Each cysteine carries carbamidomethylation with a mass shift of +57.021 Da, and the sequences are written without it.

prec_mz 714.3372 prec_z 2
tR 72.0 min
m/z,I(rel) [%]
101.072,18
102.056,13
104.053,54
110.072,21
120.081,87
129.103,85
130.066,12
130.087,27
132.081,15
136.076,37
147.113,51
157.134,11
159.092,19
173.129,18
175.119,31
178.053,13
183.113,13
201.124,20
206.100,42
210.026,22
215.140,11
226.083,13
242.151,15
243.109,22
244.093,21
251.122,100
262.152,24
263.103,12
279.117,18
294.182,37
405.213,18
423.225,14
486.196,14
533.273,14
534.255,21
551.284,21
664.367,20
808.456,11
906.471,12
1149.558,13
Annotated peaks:
147.113 y1 +K
294.182 y2 +F
423.225 y3 +E
551.284 y4 +Q
664.367 y5 +I
906.471 y7 +NQ
1149.558 y9 +DQ
279.117 b2 +MF
129.103 y1-H2O
130.087 y1-NH3
405.213 y3-H2O
533.273 y4-H2O
534.255 y4-NH3
251.122 a2
242.151 int. QI
243.109 int. QN
244.093 int. DQ
263.103 int. FD
486.196 int. DQNQ
101.072 immonium Q
102.056 immonium E
104.053 immonium M
120.081 immonium F
First choice: MFDQNQIQEFK
Assignment confidence: 99%
Other contenders: none found
Modifications: none
Chemical formula: C63H94N16O20S
Theoretical neutral mass: 1426.6551 Da
Measured neutral mass: 1426.660 Da
Specificity: one end was not made by the enzyme

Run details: Protein digestion was performed with trypsin. Acquired on Q Exactive with HCD.